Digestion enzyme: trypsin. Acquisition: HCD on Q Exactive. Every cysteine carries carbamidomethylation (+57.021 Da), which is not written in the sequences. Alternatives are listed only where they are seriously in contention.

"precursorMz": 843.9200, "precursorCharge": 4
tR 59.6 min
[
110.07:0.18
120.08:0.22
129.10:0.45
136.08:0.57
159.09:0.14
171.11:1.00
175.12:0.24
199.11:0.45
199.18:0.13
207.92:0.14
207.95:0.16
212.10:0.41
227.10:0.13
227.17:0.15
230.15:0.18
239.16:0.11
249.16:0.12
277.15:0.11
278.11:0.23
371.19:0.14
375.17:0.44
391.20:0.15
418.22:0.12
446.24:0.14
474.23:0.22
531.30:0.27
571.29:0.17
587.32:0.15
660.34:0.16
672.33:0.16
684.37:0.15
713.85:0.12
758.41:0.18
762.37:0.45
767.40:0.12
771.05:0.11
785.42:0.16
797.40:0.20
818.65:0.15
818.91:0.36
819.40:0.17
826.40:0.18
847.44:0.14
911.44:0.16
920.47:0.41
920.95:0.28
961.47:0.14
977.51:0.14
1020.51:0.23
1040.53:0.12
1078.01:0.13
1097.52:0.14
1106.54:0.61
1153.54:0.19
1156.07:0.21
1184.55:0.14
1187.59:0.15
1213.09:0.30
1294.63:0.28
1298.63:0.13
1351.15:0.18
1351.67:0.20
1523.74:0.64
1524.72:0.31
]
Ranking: {"TPPNYVLYNVGDSLSTKPELSWNHELGWR": "tentative", "TPPNYVLYNVGDSISTKPELSWNHELGWR": "tentative"}
The sequence fits with Ile and with Leu.
Precursor neutral mass: 3371.651 Da
Marked peaks (top candidate): 110.07: immonium H; 136.08: immonium Y; 159.09: immonium W; 171.11: a2; 175.12: y1; 199.11: b2; 212.10: int. PN; 227.10: int. PE; 230.15: int. TK; 249.16: int. LY-CO; 277.15: int. LY; 278.11: int. NY; 375.17: int. PNY; 391.20: int. LYN; 418.22: y3; 474.23: int. PNYV; 531.30: y4; 571.29: int. PPNYV; 587.32: int. PNYVL; 660.34: y5; 672.33: b6; 684.37: int. PPNYVL; 713.85: y11^2; 762.37: y12^2; 767.40: b7-H2O; 771.05: y20^3; 785.42: b7; 797.40: y6; 818.65: y28^4; 911.44: y7; 920.47: y15^2; 1020.51: y17^2; 1078.01: y18^2; 1097.52: y8; 1106.54: y19^2; 1156.07: y20^2; 1184.55: y9; 1213.09: y21^2; 1294.63: y22^2; 1351.15: y23^2; 1523.74: y12